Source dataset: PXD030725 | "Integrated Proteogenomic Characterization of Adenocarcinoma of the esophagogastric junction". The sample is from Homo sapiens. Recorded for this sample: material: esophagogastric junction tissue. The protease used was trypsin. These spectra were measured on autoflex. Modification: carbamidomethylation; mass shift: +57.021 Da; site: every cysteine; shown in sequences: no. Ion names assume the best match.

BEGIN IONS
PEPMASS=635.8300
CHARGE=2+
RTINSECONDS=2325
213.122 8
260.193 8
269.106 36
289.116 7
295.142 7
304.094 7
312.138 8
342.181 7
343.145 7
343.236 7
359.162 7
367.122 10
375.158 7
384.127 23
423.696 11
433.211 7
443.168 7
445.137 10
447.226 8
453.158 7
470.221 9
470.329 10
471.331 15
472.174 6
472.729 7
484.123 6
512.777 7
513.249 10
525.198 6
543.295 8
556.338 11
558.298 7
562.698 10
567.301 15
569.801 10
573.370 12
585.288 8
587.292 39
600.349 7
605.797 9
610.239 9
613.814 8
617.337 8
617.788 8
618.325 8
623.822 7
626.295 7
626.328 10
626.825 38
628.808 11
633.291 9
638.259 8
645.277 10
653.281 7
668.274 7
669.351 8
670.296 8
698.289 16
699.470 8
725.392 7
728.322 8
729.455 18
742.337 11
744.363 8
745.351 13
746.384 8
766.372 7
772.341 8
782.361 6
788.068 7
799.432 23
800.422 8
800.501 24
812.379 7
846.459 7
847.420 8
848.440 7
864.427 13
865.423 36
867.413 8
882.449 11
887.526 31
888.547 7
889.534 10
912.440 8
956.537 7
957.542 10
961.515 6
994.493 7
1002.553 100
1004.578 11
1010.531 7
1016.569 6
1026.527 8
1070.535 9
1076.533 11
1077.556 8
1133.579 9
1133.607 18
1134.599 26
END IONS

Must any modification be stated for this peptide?
Affirmative: deamidation on N3.

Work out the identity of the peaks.
573.370 [y5]; 729.455 [y7 +GV]; 800.501 [y8 +A]; 887.526 [y9 +S]; 1002.553 [y10 +N[+0.9840]]; 1133.607 [y11 +M]; 567.301 [y11++]; 269.106 [b2 +HM]; 384.127 [b3 +N[+0.9840]]; 698.289 [b7]; 556.338 [y5-NH3]; 558.298 [y11-H2O++]; 453.158 [b4-H2O]; 670.296 [a7]; 626.825 [precursor-H2O++]

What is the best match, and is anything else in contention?
HMN[+0.9840]SAGVLATLR
Reliability: 99%

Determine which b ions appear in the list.
b2, b3 and b7.

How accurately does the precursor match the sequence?
Error -3.5 ppm vs. calculated m/z 635.8323.